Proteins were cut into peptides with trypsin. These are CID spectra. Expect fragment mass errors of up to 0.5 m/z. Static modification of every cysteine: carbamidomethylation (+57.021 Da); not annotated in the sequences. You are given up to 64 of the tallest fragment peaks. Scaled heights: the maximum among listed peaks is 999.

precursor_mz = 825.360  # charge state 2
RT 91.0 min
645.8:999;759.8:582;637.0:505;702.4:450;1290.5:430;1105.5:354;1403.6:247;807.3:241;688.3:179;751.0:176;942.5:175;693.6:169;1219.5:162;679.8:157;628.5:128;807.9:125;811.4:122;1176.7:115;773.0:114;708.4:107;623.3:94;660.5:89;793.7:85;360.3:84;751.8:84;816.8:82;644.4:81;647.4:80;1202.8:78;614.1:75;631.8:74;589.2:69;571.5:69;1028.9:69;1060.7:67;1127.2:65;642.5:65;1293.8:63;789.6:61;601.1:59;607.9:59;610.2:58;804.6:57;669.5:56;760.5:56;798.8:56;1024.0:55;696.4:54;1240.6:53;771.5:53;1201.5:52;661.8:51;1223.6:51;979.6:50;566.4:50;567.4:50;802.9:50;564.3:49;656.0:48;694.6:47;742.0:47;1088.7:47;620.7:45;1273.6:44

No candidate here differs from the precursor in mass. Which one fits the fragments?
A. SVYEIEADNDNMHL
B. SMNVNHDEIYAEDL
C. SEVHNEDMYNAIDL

C, SEVHNEDMYNAIDL. Count of matched b and y ions: 1 for A, 5 for B and 14 for C.

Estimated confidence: 99%
Identified fragments:
* 360.3 = y3
* 637.0 = b11-H2O^2
* 645.8 = b11^2
* 696.4 = b6
* 702.4 = b12^2
* 708.4 = y6
* 759.8 = b13^2
* 773.0 = y13-H2O^2
* 811.4 = b7
* 942.5 = b8
* 1105.5 = b9
* 1201.5 = b10-H2O
* 1219.5 = b10
* 1273.6 = b11-NH3
* 1290.5 = b11
* 1403.6 = b12